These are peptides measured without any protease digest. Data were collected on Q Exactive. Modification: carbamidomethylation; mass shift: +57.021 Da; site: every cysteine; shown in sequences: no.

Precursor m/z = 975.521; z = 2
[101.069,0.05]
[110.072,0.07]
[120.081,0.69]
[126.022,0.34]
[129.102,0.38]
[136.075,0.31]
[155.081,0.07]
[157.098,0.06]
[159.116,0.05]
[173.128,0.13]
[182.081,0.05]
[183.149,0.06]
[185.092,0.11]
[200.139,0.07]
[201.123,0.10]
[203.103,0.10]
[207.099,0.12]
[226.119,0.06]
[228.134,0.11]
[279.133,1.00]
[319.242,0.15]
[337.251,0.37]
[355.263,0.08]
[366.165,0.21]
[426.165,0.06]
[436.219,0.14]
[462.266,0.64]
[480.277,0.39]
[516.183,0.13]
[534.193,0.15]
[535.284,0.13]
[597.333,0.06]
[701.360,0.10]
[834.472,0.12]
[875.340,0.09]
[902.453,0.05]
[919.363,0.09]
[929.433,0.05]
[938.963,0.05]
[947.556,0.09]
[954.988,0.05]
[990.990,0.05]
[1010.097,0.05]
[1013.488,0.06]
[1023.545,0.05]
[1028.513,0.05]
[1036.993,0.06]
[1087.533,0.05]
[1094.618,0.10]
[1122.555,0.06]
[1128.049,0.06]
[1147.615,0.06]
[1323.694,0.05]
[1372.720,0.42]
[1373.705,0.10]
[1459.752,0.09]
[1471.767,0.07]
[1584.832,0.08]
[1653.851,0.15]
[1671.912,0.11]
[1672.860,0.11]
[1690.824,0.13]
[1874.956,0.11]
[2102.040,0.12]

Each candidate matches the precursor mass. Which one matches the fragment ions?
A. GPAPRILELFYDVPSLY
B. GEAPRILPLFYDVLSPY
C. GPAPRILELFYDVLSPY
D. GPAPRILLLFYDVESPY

(C)
Looking at matched b and y ions, we get 8 for A, 9 for B, 11 for C and 7 for D.

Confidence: very strong, 99%
Fragment matches: 279.133 = y2; 120.081 = imm(F); 1372.720 = b12; 136.075 = imm(Y); 366.165 = y3; 834.472 = b8; 1671.912 = b15; 1094.618 = b10; 947.556 = b9; 1471.767 = b13; 155.081 = b2; 426.165 = internal FYD; 226.119 = b3; 182.081 = y1